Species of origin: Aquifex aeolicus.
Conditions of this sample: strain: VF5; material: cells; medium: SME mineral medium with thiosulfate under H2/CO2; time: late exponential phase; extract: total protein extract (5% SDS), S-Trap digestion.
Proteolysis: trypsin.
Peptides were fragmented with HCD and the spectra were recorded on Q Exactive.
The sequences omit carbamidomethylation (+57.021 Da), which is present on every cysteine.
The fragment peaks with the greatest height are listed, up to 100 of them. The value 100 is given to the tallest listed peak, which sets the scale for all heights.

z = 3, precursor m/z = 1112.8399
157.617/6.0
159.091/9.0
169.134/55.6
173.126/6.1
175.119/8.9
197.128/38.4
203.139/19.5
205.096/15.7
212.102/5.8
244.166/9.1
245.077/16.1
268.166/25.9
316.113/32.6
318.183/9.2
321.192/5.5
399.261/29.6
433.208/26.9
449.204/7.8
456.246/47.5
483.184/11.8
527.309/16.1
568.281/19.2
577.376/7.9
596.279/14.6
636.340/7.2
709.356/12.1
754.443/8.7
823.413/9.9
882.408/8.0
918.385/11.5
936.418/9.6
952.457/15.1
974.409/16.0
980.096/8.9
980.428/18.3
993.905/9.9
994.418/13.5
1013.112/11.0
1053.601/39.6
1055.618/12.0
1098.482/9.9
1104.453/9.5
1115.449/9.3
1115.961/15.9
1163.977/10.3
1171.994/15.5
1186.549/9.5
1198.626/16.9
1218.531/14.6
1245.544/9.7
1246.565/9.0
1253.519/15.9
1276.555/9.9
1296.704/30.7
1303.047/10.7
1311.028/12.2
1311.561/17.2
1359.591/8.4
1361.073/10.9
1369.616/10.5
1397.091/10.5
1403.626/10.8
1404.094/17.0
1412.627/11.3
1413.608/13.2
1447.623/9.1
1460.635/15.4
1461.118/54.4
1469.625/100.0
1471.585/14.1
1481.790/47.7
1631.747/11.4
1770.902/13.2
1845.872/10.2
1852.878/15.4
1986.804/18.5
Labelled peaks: y2 at 203.139; y4 at 399.261; b2 at 205.096; b3 at 318.183; b4 at 433.208; b5 at 596.279; b6 at 709.356; b7 at 823.413; b8 at 952.457; b10 at 1186.549; b25²⁺ at 1412.627; b26²⁺ at 1469.625; b25-H2O²⁺ at 1403.626; b25-NH3²⁺ at 1404.094; b26-H2O²⁺ at 1460.635; b26-NH3²⁺ at 1461.118; a5 at 568.281; internal-PVA at 268.166; internal-GLDY at 449.204; immonium W at 159.091
Call: FGLDYLNEPHQTSCTAWNYHGSGTSNPVAL
Reliability: 90%
Alternative assignments: none
Precursor error: +1.1 ppm
Intensity explained: 34%
Cleavages seen: 11 of 29
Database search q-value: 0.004
From protein: Heterodisulfide reductase subunit B (aq_392, O66713)
Residues: 98-127
Species: Aquifex aeolicus
Peptide ends: one end was not made by the enzyme
Order not shown by the fragments: F1-G2, P9-H10, Q11-S25, P27-V28, A29-L30